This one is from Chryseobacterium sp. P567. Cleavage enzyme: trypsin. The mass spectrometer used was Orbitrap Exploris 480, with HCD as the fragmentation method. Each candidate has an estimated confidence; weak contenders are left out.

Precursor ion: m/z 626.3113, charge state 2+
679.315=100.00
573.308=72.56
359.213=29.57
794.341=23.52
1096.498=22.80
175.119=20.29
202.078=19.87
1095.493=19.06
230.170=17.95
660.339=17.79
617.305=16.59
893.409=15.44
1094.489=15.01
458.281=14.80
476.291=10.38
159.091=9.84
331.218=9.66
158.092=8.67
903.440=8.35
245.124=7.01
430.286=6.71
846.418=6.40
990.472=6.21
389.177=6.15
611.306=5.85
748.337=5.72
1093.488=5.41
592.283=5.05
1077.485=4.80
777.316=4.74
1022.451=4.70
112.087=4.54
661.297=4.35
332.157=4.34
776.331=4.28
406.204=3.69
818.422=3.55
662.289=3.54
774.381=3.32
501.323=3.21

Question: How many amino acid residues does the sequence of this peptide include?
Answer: It contains 9 residues.

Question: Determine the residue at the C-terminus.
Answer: It is arginine (R).

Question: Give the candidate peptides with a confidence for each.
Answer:
* [TMT6plex]-EVN[Deamidated]SWGSSR | almost certain, 99%

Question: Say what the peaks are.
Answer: R-NH3 immonium = 112.087 | y1-NH3 = 158.092 | W immonium = 159.091 | y1 = 175.119 | cleaved tag = 230.170 | y2-NH3 = 245.124 | a1 = 331.218 | y3-NH3 = 332.157 | b1 = 359.213 | y4-NH3 = 389.177 | y4 = 406.204 | a2 = 430.286 | b2 = 458.281 | b3 = 573.308 | y5 = 592.283 | precursor-H2O++ = 617.305 | b4 = 660.339 | y6-NH3 = 662.289 | y6 = 679.315 | y7-H2O = 776.331 | y7-NH3 = 777.316 | y7 = 794.341 | a5 = 818.422 | b5 = 846.418 | y8 = 893.409 | b6 = 903.440 | b7 = 990.472